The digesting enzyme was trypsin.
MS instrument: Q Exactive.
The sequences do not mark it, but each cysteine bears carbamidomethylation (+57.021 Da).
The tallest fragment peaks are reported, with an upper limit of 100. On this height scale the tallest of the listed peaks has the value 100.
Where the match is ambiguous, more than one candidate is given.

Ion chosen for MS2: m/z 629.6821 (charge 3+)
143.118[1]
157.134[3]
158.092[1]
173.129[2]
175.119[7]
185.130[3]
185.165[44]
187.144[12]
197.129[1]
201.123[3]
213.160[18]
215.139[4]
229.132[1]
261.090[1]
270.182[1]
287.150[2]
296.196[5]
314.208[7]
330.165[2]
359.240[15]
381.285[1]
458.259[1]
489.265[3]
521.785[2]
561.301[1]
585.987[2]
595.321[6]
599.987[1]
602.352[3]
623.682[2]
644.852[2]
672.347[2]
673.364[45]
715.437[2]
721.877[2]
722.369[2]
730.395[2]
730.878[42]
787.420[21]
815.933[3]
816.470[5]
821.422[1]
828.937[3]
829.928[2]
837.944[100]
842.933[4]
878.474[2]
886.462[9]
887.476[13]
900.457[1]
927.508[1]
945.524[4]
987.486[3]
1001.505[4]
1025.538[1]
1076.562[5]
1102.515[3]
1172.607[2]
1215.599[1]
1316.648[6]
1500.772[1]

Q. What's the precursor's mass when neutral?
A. 1886.024 Da, obtained as 3 × (m/z − 1.00728).

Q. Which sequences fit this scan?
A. LVTLDGVFRPDLSDIAR - high

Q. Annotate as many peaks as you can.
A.
y15(2+)	837.944
y12(2+)	673.364
a2	185.165
y13(2+)	730.878
y14(2+)	787.420
b2	213.160
y3	359.240
y16(2+)	887.476
int TL-CO	187.144
y8	886.462
b3	314.208
y1	175.119
y10(2+)	595.321
b3-H2O	296.196
int TL	215.139
int IA-CO	157.134
y15-H2O(2+)	828.937
int VT	201.123
int IA	185.130
y10-NH3	1172.607
int TLD	330.165
y11(2+)	644.852
y9(2+)	521.785
y13-NH3(2+)	722.369
y16-H2O(2+)	878.474
int VT-CO	173.129
precursor-H2O(3+)	623.682
y13-H2O(2+)	721.877
y2-NH3	229.132
y1-NH3	158.092
y5	561.301
y9-NH3	1025.538
int TL-H2O	197.129

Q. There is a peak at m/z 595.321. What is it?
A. Identity of m/z 595.321: y10(2+) - the last 10 residues (FRPDLSDIAR), charge 2+.

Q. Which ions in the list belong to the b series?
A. b2 and b3.

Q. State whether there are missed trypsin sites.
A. There are none.